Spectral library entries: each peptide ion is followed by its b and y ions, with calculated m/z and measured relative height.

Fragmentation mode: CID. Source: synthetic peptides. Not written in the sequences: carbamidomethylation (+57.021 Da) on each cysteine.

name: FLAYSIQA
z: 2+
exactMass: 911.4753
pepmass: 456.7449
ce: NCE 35
mass_to_charge: [218.114,261.160,331.198,332.197,418.230,581.293,582.292,652.330,695.376,765.414,823.435]
ab: [0.73,0.18,0.20,0.09,0.11,0.02,0.31,0.70,1.00,0.03,0.12]
label: ["y2+","b2+","y3+","b3+","y4+","y5+","b5+","y6+","b6+","y7+","b7+"]

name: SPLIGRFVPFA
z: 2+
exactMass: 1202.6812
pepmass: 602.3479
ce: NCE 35
mass_to_charge: [237.123,298.176,334.176,411.260,433.245,435.763,468.282,484.290,510.305,557.824,558.832,580.313,771.451,793.436,870.520,906.520,1019.604]
ab: [0.03,0.03,0.50,0.04,0.02,0.02,0.01,0.09,0.03,0.26,0.15,0.09,0.03,0.13,1.00,0.04,0.01]
label: ["y2+","b3+","y3+","b4+","y4+","b8++","b5+","b9++","y9++","b10++","y10++","y5+","b7+","y7+","b8+","y8+","y9+"]

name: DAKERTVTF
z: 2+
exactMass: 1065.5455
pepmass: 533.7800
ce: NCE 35
mass_to_charge: [166.086,187.071,267.134,315.166,351.182,400.717,440.748,444.209,451.241,467.250,476.267,600.310,623.351,701.358,752.394,800.426,880.489,901.474]
ab: [0.05,0.02,0.24,0.02,0.01,0.08,0.50,0.06,0.35,0.07,1.00,0.04,0.14,0.03,0.30,0.31,0.05,0.04]
label: ["y1+","b2+","y2+","b3+","b6++","b7++","y7++","b4+","b8++","y4+","y8++","b5+","y5+","b6+","y6+","b7+","y7+","b8+"]

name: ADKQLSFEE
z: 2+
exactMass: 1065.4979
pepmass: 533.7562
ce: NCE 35
mass_to_charge: [187.071,277.103,278.658,315.166,322.174,395.708,424.171,440.724,443.225,460.230,498.238,511.203,556.309,624.288,643.341,752.346,790.409,880.441,919.452]
ab: [0.05,0.37,0.02,0.04,0.01,0.02,0.29,0.06,0.20,0.25,0.09,0.93,1.00,0.15,0.36,0.11,0.43,0.19,0.48]
label: ["b2+","y2+","b5++","b3+","b6++","b7++","y3+","y7++","b4+","b8++","y8++","y4+","b5+","y5+","b6+","y6+","b7+","y7+","b8+"]

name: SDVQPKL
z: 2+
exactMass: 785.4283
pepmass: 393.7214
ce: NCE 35
mass_to_charge: [132.102,203.066,260.197,292.692,302.135,328.174,350.205,357.250,430.193,485.308,527.246,584.377,655.341,699.404]
ab: [0.06,0.38,0.03,0.26,0.35,0.08,0.01,1.00,0.32,0.45,0.02,0.88,0.14,0.03]
label: ["y1+","b2+","y2+","y5++","b3+","b6++","y6++","y3+","b4+","y4+","b5+","y5+","b6+","y6+"]

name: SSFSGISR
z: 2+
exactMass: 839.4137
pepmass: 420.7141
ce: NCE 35
mass_to_charge: [175.071,262.151,322.140,333.682,375.235,377.198,409.172,432.257,466.193,519.289,579.277,666.357,753.389]
ab: [0.35,0.20,0.10,0.60,0.12,0.03,0.24,0.55,0.04,0.80,0.08,1.00,0.02]
label: ["b2+","y2+","b3+","y6++","y3+","y7++","b4+","y4+","b5+","y5+","b6+","y6+","y7+"]

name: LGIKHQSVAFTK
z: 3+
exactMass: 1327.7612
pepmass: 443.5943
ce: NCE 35
mass_to_charge: [147.113,171.113,248.160,275.179,326.687,339.208,382.724,390.716,395.229,412.292,432.259,459.246,466.266,467.777,523.293,541.311,549.351,565.334,579.835,591.835,608.346,652.366,780.425,917.484]
ab: [0.03,0.06,0.06,0.01,0.03,0.16,0.19,0.13,0.07,0.03,0.04,0.07,0.19,0.07,0.20,0.07,0.06,0.19,0.33,0.10,1.00,0.19,0.03,0.03]
label: ["y1+","b2+","y2+","b5++","y6++","b6++","b7++","y7++","y3+","b4+","b8++","y8++","y4+","b9++","y9++","b10++","b5+","y5+","y10++","b11++","y11++","y6+","y7+","y8+"]

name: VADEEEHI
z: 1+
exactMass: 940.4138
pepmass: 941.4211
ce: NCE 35
mass_to_charge: [269.161,398.203,527.246,656.289,673.268,771.316,810.326,842.353]
ab: [0.05,0.03,0.02,0.13,0.12,0.11,1.00,0.02]
label: ["y2+","y3+","y4+","y5+","b6+","y6+","b7+","y7+"]

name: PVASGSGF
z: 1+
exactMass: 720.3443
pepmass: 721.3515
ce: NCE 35
mass_to_charge: [223.108,268.166,310.140,355.198,367.161,412.219,454.193,499.251,525.230,556.273,624.299]
ab: [0.05,0.22,0.10,0.32,0.07,0.22,0.80,0.48,1.00,0.26,0.09]
label: ["y2+","b3+","y3+","b4+","y4+","b5+","y5+","b6+","y6+","b7+","y7+"]

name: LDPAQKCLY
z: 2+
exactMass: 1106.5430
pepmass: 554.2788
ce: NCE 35
mass_to_charge: [182.081,229.118,295.165,327.184,407.200,440.223,455.196,463.742,497.737,525.267,583.291,711.349,782.387,813.392,879.439,926.476]
ab: [0.06,0.03,0.02,0.01,0.02,1.00,0.03,0.23,0.02,0.04,0.03,0.02,0.01,0.02,0.10,0.09]
label: ["y1+","b2+","y2+","b6++","b7++","y7++","y3+","b8++","y8++","b5+","y4+","y5+","y6+","b7+","y7+","b8+"]

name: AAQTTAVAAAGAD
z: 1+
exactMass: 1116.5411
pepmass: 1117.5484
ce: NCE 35
mass_to_charge: [544.273,574.283,643.341,714.378,785.415,856.452,913.474,984.511]
ab: [0.02,0.03,0.13,0.19,0.40,0.89,0.53,1.00]
label: ["b6+","y7+","b7+","b8+","b9+","b10+","b11+","b12+"]

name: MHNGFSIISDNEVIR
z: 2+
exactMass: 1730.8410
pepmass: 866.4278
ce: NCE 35
mass_to_charge: [269.107,288.203,383.150,387.271,440.171,473.254,516.314,551.753,587.240,630.357,646.846,674.271,675.357,722.830,732.378,745.384,779.372,787.356,800.908,832.416,900.440,945.500,987.472,1058.584,1102.499,1145.616,1216.542,1292.684,1345.584,1349.706,1444.653,1463.749,1557.737]
ab: [0.17,0.02,0.10,0.05,0.04,0.01,0.03,0.01,0.33,0.41,0.03,0.14,0.02,0.03,0.06,0.17,0.02,0.39,0.31,1.00,0.56,0.93,0.08,0.35,0.22,0.87,0.02,0.18,0.06,0.45,0.06,0.98,0.13]
label: ["b2+","y2+","b3+","y3+","b4+","y8++","y4+","b10++","b5+","y5+","y11++","b6+","y12++","b13++","y13++","y6+","b14++","b7+","y14++","y7+","b8+","y8+","b9+","y9+","b10+","y10+","b11+","y11+","b12+","y12+","b13+","y13+","b14+"]

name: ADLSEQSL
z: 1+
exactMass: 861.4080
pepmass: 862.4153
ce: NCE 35
mass_to_charge: [300.155,347.193,387.187,476.235,516.230,563.267,644.289,676.351,731.321,791.378]
ab: [0.02,0.17,0.06,0.06,0.20,0.12,0.92,0.16,1.00,0.02]
label: ["b3+","y3+","b4+","y4+","b5+","y5+","b6+","y6+","b7+","y7+"]

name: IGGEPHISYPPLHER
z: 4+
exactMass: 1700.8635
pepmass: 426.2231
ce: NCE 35
mass_to_charge: [171.113,357.177,374.709,441.220,449.239,477.738,499.756,511.260,530.267,556.298,651.357,673.354]
ab: [0.01,0.04,0.07,0.02,0.40,0.01,0.02,0.20,1.00,0.03,0.03,0.03]
label: ["b2+","b4+","y6++","y3+","y11+++","b9++","y8++","y13+++","y14+++","y9++","y5+","y11++"]